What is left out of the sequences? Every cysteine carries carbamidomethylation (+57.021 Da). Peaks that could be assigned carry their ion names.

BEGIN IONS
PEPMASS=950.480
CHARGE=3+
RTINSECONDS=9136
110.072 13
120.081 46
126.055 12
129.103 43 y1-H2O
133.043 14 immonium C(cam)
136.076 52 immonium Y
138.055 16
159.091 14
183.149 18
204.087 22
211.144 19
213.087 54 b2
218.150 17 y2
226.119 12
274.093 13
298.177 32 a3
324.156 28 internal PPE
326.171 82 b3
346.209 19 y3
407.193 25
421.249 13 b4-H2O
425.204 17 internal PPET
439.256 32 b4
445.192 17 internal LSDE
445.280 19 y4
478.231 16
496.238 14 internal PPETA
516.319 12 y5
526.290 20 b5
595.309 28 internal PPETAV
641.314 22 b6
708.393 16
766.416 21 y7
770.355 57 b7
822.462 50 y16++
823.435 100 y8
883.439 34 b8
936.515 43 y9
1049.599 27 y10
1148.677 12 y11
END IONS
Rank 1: [Delta:H(2)C(2)]-EGILSDEIYCPPETAVLLGSYAVQAK (high)
Mods: an acetaldehyde adduct on the N-terminus | Theoretical neutral mass: 2848.4205 Da | Protein's organism: Homo sapiens | Precursor neutral mass: 2848.418 Da

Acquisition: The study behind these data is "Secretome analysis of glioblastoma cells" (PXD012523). Taxonomy: Homo sapiens. Conditions of this sample: strain: LN308 glioblastoma cell line; material: conditioned medium (secretome); medium: serum-free DMEM; extract: ethanol-precipitated proteins, tryptic digest. Protease used: trypsin. Fragment spectra were generated by HCD and measured on Q Exactive.